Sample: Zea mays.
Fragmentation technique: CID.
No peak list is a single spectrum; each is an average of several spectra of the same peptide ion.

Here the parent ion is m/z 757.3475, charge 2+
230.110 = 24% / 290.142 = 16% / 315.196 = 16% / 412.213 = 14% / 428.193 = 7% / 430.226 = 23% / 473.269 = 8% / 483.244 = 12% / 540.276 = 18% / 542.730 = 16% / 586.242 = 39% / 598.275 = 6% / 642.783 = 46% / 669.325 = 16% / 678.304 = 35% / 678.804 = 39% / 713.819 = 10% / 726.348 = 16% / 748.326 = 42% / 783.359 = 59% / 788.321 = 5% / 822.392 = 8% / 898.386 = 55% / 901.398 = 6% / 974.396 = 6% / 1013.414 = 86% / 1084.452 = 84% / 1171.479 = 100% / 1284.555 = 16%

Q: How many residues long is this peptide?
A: Number of residues: 15.

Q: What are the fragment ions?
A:
y11 1171.479
y9 1013.414
y10 1084.452
y7 783.359
y8 898.386
y12(2+) 642.783
prec-H2O(2+) 748.326
y11(2+) 586.242
y13(2+) isotope 678.804
y13(2+) 678.304
b3 230.110
b5 430.226
y4 540.276
y10(2+) 542.730
y2 290.142
y12 1284.555
y6 726.348
y5 669.325
b5-H2O 412.213
b6-H2O 483.244
y14(2+) 713.819
b7-H2O 598.275
b11 974.396
b9 788.321

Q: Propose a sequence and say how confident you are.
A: SAALSADDGGELHDR, very high, 99%

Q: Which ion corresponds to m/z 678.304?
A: The signal at m/z 678.304 corresponds to y13(2+), namely the last 13 residues (ALSADDGGELHDR), charge 2+.

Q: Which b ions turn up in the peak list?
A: b3, b5, b9 and b11.